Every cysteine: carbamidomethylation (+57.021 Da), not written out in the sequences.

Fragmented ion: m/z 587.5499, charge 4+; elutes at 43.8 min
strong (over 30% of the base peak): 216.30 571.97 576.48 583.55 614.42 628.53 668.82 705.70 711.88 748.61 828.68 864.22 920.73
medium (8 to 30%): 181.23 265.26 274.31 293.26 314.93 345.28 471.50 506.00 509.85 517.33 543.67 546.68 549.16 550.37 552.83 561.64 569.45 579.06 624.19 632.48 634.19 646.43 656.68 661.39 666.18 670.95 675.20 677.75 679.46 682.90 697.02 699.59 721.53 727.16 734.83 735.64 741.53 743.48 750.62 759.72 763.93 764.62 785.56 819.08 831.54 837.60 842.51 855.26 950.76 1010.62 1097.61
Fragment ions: 274.31 [y(2)+ +VR], 628.53 [y(5)+ +PKE], 314.93 [y(5)++], 741.53 [y(6)+ +L], 842.51 [y(7)+ +T], 1010.62 [y(9)+ +PA], 506.00 [y(9)++], 1097.61 [y(10)+ +S], 763.93 [y(14)++], 509.85 [y(14)+++], 828.68 [y(15)++ +E], 864.22 [y(16)++ +A], 576.48 [y(16)+++], 920.73 [y(17)++ +L], 216.30 [b(2)+ +SQ], 345.28 [b(3)+ +E], 561.64 [b(10)++]
Proposed peptide: SQEYLAEDGKESPATLPKEVR
Estimated probability: 0.99
Modifications: none
Elemental formula: C101H163N27O37
Precursor error: +0.1 ppm
Intensity explained: 33%
Cleavages seen: 13 of 20
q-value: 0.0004
Protein match: Caskin-1 isoform X1 (CASKIN1, A0ABM5EZ74)
Precursor neutral mass: 2346.170 Da

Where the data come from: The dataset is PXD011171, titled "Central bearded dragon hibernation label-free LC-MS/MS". Sample: Pogona vitticeps. The study profiles transcriptome and proteome changes across the hibernation season in a reptile, the central bearded dragon. Brain, heart and skeletal muscle were taken from three male animals per time point; proteomics compared late hibernation with 2 months post-arousal using label-free quantification. Digestion protease: trypsin. Acquisition was done on Orbitrap Fusion Lumos. Low-resolution MS/MS; allow 0.5 m/z on fragment masses.